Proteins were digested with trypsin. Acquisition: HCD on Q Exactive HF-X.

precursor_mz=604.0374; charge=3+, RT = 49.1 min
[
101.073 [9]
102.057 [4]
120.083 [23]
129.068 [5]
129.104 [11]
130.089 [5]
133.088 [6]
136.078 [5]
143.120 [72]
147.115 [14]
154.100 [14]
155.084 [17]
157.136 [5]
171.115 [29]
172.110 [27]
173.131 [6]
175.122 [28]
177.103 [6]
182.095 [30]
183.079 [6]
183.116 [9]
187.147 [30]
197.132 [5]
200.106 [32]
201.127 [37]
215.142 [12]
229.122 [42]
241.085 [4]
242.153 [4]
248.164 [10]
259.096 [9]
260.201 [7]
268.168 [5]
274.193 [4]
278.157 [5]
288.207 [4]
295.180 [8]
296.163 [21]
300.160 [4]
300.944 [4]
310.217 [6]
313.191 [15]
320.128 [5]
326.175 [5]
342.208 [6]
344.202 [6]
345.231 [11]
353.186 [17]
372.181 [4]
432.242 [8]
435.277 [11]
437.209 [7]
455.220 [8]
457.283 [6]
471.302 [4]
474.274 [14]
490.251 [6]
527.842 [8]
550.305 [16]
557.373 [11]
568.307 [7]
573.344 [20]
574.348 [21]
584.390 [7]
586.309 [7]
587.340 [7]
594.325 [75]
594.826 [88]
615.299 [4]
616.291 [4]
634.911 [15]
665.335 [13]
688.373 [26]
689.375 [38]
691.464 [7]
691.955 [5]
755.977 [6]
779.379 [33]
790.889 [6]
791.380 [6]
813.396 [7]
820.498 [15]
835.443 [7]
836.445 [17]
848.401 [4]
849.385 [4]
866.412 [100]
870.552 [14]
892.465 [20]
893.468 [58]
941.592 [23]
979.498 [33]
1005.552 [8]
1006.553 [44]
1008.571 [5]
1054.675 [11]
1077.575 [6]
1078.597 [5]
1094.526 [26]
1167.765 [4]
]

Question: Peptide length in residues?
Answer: Length: 17 residues.

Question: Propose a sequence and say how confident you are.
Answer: AVEELTLIAGQKPVITK [0.99]

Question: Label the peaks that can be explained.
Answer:
101.073 → imm(Q)
102.057 → imm(E)
129.104 → y(1)-18
130.089 → y(1)-17
143.120 → a(2)
147.115 → y(1)
171.115 → b(2)
248.164 → y(2)
300.160 → b(3)
471.302 → y(9)^2
527.842 → y(10)^2
557.373 → y(5)
584.390 → y(11)^2
634.911 → y(12)^2
755.977 → y(14)^2
820.498 → y(15)^2
870.552 → y(8)
941.592 → y(9)
1054.675 → y(10)
1167.765 → y(11)
Looks chimeric with: QALGFDVEAVR, 2+, precursor 602.83. Ions: y(1) 175.122, b(2) 200.106, y(2) 274.193, b(3) 313.191, y(3) 345.231, y(4) 474.274, y(5) 573.344, y(6) 688.373, y(7) 835.443, y(8) 892.465, y(9) 1005.552